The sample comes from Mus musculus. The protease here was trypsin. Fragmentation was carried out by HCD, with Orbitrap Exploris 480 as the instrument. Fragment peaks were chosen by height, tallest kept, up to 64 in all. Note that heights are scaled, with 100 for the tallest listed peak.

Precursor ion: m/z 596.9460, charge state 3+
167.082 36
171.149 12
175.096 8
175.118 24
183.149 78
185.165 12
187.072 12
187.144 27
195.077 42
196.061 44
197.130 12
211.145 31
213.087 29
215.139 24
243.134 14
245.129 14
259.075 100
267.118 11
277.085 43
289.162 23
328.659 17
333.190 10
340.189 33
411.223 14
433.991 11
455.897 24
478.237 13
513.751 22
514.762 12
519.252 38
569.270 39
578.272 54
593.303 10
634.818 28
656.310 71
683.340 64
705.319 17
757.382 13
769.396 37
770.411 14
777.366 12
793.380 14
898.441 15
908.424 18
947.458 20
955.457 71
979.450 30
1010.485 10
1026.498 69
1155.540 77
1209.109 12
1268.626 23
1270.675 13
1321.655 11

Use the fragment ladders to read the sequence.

The uncharged mass of the precursor at m/z 596.9460 (3+) is 1787.816 Da.

y series, C-terminal end first, starting from the mass of water plus a proton (19.018):
y1 175.118: +156.100 = R
y2 289.162: +114.044 = N
y4 519.252: +230.090 = a gap that could be E + T, or M + V
y5 656.310: +137.058 = H
y6 769.396: +113.086 = L/I
y7 898.441: +129.045 = E
y8 955.457: +57.016 = G
y9 1026.498: +71.041 = A
y10 1155.540: +129.042 = E
y11 1268.626: +113.086 = L/I
Delta (MH+ - last y): 520.20 = an unread stretch

These singly charged ions give only part of the sequence: (520.20 Da)LEAGELH(230.090 Da)NR. L = Leu or Ile.

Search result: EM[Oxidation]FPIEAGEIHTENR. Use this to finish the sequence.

520.20 = EM[Oxidation]FP (calculated 520.199)
230.090 = TE (calculated 230.090)
Its calculated mass is 1787.815 Da, and the precursor gives 1787.816.

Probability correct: 0.99
Annotated peaks: [(175.118, "y1"), (289.162, "y2"), (519.252, "y4"), (656.310, "y5"), (328.659, "y5++"), (769.396, "y6"), (898.441, "y7"), (955.457, "y8"), (478.237, "y8++"), (1026.498, "y9"), (513.751, "y9++"), (1155.540, "y10"), (578.272, "y10++"), (1268.626, "y11"), (634.818, "y11++"), (683.340, "y12++"), (455.897, "y12+++"), (277.085, "b2"), (569.270, "y10-H2O++"), (213.087, "b2-CH4SO"), (259.075, "b2-H2O"), (183.149, "internal PI-CO"), (187.072, "internal GE"), (211.145, "internal PI"), (215.139, "internal IE-CO"), (243.134, "internal IE"), (245.129, "internal FP"), (340.189, "internal PIE"), (411.223, "internal PIEA")]